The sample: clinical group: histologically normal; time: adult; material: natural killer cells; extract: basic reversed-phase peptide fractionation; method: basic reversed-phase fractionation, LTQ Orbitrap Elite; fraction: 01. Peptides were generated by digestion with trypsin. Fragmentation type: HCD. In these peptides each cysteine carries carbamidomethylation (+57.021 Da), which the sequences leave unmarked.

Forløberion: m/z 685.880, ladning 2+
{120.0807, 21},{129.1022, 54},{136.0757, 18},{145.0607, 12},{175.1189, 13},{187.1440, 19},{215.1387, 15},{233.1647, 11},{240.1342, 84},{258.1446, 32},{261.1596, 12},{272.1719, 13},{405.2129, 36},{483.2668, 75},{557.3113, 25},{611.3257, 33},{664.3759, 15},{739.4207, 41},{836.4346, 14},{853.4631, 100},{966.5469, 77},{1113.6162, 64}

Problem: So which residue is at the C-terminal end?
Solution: Arginine, i.e. R.

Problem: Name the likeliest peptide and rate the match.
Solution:
1. [Carbamyl]-TIFLNKQPNPR	99%

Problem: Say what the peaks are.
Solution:
ion	m/z
immonium F	120.08
b1	145.06
y1	175.12
internal-IF-CO	233.16
b2-H2O	240.13
b2	258.14
internal-IF	261.16
y2	272.17
b3	405.21
y4	483.27
y9++	557.31
y5	611.33
y6	739.42
y7-NH3	836.43
y7	853.46
y8	966.55
y9	1113.62